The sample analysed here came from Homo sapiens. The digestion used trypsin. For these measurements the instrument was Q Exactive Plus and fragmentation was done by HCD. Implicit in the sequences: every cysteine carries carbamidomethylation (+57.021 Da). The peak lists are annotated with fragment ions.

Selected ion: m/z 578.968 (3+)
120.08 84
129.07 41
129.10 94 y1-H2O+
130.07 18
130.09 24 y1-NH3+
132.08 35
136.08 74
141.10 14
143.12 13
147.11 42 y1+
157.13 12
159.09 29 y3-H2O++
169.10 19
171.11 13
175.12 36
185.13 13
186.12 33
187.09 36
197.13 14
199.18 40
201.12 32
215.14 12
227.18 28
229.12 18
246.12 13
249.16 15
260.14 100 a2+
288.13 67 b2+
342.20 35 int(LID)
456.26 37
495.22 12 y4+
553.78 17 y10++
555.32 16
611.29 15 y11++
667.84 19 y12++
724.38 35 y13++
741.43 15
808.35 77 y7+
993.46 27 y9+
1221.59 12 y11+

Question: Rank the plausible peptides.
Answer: TWLIDLGKPTDCSTK
Confidence: 0.99

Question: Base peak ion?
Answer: The peak at m/z 260.14 is assigned to a2+, which represents the first 2 residues (TW), charge 1+, minus CO.

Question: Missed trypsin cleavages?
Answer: No missed cleavages.

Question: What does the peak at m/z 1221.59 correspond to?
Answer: Peak at m/z 1221.59, assigned y11+: the last 11 residues (DLGKPTDCSTK), charge 1+.

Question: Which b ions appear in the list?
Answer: b2.